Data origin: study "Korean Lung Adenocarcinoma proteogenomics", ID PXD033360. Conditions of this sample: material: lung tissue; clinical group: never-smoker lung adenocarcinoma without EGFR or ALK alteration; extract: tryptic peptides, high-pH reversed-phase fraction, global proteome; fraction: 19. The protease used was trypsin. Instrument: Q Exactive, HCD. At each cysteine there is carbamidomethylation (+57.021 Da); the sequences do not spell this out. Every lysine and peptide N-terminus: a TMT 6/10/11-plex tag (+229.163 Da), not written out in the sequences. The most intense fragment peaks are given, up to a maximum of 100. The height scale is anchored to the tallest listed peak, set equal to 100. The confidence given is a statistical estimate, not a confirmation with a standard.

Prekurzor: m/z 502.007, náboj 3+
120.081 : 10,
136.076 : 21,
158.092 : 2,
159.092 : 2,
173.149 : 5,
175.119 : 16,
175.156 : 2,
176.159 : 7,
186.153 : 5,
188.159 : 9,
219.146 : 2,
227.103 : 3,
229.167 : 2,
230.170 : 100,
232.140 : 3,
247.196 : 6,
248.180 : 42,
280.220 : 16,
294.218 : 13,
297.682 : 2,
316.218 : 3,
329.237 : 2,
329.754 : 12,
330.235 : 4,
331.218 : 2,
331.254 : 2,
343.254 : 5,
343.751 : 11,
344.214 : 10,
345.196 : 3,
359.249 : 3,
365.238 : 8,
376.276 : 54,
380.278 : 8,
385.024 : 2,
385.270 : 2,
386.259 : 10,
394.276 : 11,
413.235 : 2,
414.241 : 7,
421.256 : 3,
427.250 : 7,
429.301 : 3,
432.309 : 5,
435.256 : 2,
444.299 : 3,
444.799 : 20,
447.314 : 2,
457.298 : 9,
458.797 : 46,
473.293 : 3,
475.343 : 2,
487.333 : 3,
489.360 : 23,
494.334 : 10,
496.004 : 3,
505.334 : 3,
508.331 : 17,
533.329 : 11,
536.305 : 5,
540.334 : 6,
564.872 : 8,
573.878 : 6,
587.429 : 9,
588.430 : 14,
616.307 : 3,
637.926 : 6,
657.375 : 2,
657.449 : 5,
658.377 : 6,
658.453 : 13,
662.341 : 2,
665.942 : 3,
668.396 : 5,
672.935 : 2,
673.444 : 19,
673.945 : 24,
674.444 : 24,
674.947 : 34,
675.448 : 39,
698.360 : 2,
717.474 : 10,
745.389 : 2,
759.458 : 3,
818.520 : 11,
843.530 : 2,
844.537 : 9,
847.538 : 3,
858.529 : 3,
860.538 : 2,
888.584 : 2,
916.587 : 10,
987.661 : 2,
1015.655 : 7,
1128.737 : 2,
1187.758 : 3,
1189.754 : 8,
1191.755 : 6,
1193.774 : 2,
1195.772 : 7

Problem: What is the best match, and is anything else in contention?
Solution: KVTEVIK
Probability: 99%

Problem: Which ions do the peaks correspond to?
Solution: 230.170 tag ion, 294.218 b1^2, 343.751 b2^2, 359.249 y1-NH3, 376.276 y1, 385.270 b3-H2O^2, 394.276 b3^2, 458.797 b4^2, 489.360 y2, 496.004 precursor-H2O^3, 508.331 b5^2, 564.872 b6^2, 587.429 b1, 588.430 y3, 717.474 y4, 818.520 y5, 916.587 b4, 987.661 a5, 1015.655 b5, 1128.737 b6

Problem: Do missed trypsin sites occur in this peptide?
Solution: 1 missed, following K1.

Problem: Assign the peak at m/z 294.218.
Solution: At m/z 294.218 the ion is b1^2, which denotes the first residue (K), charge 2+.